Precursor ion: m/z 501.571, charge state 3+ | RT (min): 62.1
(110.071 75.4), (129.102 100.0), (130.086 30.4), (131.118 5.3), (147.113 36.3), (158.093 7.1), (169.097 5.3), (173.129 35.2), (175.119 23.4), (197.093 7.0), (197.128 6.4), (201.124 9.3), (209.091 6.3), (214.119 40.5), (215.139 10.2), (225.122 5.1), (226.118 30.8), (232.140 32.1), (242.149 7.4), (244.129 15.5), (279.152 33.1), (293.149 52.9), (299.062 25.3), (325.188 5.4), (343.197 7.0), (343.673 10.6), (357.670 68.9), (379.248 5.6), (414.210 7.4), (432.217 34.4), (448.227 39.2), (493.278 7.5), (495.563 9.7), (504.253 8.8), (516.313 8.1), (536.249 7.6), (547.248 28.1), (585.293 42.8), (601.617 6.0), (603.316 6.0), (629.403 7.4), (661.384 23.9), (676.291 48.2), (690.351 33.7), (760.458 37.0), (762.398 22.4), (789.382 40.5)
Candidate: RYQHELEDAEGR
ID confidence: very strong, 99%
Chemical formula: C62H95N21O23
Share of listed intensity explained: 46%
Backbone bonds with an ion: 8 of 11
Source protein: Paramyosin (unc-15, P10567)
Position in protein: 826-837
Neutral mass: 1501.691 Da
Order not fixed by the main ion series: R1-Q3, A9-E10
Matched peaks:
(110.071 75.4) "imm(H)", (129.102 100.0) "unassigned", (130.086 30.4) "unassigned", (131.118 5.3) "unassigned", (147.113 36.3) "unassigned", (158.093 7.1) "y1-NH3+", (169.097 5.3) "unassigned", (173.129 35.2) "unassigned", (175.119 23.4) "y1+", (197.093 7.0) "unassigned", (197.128 6.4) "unassigned", (201.124 9.3) "unassigned", (209.091 6.3) "unassigned", (214.119 40.5) "unassigned", (215.139 10.2) "unassigned", (225.122 5.1) "unassigned", (226.118 30.8) "unassigned", (232.140 32.1) "y2+", (242.149 7.4) "unassigned", (244.129 15.5) "unassigned", (279.152 33.1) "unassigned", (293.149 52.9) "b4++", (299.062 25.3) "unassigned", (325.188 5.4) "unassigned", (343.197 7.0) "unassigned", (343.673 10.6) "unassigned", (357.670 68.9) "b5++", (379.248 5.6) "unassigned", (414.210 7.4) "b6++", (432.217 34.4) "y4+", (448.227 39.2) "b3+", (493.278 7.5) "unassigned", (495.563 9.7) "parent-H2O+++", (504.253 8.8) "unassigned", (516.313 8.1) "unassigned", (536.249 7.6) "b8++", (547.248 28.1) "y5+", (585.293 42.8) "b4+", (601.617 6.0) "unassigned", (603.316 6.0) "unassigned", (629.403 7.4) "unassigned", (661.384 23.9) "unassigned", (676.291 48.2) "y6+", (690.351 33.7) "unassigned", (760.458 37.0) "unassigned", (762.398 22.4) "unassigned", (789.382 40.5) "y7+"

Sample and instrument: The sample was sourced from Caenorhabditis elegans. The sample: material: whole animals, neuronal proteins labelled by TurboID; genotype: pkc-1(nj3) loss of function; pan-neuronal TurboID; time: young adult; extract: streptavidin-enriched proteins, total peptides. Digest: trypsin. The instrument was Q Exactive HF, and the fragmentation method was HCD.